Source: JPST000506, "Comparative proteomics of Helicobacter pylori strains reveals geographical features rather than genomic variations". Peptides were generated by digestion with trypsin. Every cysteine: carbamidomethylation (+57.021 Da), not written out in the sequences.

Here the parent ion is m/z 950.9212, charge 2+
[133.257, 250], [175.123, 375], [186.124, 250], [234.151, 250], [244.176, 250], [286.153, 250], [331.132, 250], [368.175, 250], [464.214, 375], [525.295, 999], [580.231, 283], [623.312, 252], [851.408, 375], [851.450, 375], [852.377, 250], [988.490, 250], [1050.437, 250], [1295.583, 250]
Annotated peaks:
175.123,y1
186.124,b2
525.295,y4
851.408,y7
988.490,y8
1050.437,b8
1295.583,y10
Sequence: KGEYQFCHPNDHVNR (confidence 0.90)
Modified residues: only the fixed ones; Calculated mass: 1899.8435 Da; Mass error: -8.2 ppm; Matched intensity: 48%; Backbone bonds with an ion: 6 of 14; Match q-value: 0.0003; Source protein: Aspartate ammonia-lyase (aspA, P56149); Residues: 121-135; Organism: Helicobacter pylori; Neutral mass: 1899.828 Da; Order taken from the database: K1-G2, E3-Q5, F6-C7, P9-D11, H12-N14